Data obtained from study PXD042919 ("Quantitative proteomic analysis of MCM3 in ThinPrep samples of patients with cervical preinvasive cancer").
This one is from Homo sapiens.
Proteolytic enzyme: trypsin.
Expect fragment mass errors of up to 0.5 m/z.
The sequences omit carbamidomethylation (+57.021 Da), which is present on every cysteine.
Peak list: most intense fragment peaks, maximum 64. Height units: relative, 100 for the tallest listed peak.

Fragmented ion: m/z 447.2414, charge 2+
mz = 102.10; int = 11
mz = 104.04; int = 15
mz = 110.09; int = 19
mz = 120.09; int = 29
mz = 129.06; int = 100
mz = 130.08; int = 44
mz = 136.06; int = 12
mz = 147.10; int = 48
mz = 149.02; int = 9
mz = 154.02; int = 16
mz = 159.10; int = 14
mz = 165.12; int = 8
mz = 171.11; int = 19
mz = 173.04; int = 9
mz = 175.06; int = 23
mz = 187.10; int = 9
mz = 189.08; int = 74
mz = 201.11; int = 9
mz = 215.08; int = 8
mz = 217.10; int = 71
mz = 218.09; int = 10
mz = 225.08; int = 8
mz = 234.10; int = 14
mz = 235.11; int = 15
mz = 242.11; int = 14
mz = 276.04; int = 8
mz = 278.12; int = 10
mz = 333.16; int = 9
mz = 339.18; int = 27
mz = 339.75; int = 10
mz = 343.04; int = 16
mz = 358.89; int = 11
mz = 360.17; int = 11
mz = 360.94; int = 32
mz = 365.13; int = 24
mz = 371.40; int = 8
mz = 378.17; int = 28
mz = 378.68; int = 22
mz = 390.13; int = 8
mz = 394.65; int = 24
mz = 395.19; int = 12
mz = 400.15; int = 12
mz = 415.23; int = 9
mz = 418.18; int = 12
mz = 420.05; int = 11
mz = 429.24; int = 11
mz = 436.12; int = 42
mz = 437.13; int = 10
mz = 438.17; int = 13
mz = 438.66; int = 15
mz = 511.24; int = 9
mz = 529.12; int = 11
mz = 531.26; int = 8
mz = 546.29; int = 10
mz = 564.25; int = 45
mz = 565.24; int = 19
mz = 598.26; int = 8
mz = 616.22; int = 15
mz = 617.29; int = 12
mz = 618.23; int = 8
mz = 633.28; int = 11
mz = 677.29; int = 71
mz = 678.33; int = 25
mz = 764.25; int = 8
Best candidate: SELKASMK
Estimated probability: 99%
PTMs: none
Monoisotopic mass: 892.4688 Da
Explained intensity: 51%
Bonds covered: 6 of 7
Precursor neutral mass: 892.468 Da
Peptide ends: one end was not made by the enzyme
Order not fixed by the main ion series: S1-E2
Peak labels:
- 104.04: M immonium
- 129.06: y1-H2O
- 147.10: y1
- 189.08: a2
- 217.10: b2
- 278.12: y2
- 339.18: y6(2+)
- 365.13: y3
- 418.18: y4-H2O
- 436.12: y4
- 437.13: y4+i
- 438.17: precursor-H2O(2+)
- 511.24: b5-H2O
- 546.29: y5-H2O
- 564.25: y5
- 565.24: y5+i
- 598.26: b6-H2O
- 616.22: b6
- 677.29: y6
- 678.33: y6+i